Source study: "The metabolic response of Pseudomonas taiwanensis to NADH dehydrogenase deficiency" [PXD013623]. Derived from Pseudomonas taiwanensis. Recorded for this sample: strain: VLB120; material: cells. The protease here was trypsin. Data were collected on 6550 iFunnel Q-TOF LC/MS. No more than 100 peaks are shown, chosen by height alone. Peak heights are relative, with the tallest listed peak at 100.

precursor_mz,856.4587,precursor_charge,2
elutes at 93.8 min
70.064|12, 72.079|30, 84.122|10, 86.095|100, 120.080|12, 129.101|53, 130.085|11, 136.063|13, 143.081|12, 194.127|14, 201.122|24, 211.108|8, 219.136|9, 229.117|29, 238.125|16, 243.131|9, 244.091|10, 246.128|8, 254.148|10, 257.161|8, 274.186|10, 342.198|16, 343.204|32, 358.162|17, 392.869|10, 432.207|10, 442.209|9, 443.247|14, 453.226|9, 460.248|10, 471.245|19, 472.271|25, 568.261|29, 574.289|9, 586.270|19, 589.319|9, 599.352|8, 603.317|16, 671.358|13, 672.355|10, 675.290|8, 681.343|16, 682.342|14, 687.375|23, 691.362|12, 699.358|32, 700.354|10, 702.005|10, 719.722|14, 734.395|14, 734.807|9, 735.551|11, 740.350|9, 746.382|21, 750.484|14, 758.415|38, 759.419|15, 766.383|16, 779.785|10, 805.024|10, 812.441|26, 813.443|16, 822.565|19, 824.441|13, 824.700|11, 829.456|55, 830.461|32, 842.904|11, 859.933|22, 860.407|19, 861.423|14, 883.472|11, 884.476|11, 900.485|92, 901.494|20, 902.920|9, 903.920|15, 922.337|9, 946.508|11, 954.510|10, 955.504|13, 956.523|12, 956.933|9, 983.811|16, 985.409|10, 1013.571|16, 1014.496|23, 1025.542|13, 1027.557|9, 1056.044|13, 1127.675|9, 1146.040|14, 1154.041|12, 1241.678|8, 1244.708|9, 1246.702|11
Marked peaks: y2 +VR 274.186, y4 +DA 460.248, y5 +N 574.289, y6 +L 687.375, y7 +A 758.415, y8 +A 829.456, y9 +A 900.485, y10 +I 1013.571, y12 +DL 1241.678, b2 +EV 229.117, b3 +L 342.198, b4 +E 471.245, b5 +D 586.270, b6 +L 699.358, b7 +I 812.441, b8 +A 883.472, b9 +A 954.510, b10 +A 1025.542, y2-NH3 257.161, b2-H2O 211.108, b4-H2O 453.226, b5-H2O 568.261, b6-H2O 681.343, a2 201.122, a4 443.247, a6 671.358, internal AA 143.081, internal LE 243.131, immonium V 72.079, immonium L/I 86.095, a6 M+1 672.355, b6-H2O M+1 682.342, y7 M+1 759.419, b7 M+1 813.443, y8 M+1 830.461, b8 M+1 884.476, y9 M+1 901.494
Call: EVLEDLIAAALNDAVR, confident
Molecular formula: C74H126N20O26; Calculated monoisotopic mass: 1710.9152 Da; Bond coverage: 12 of 15; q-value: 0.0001; Precursor neutral mass: 1710.903 Da; Order not shown by the fragments: E1-V2, D13-A14, V15-R16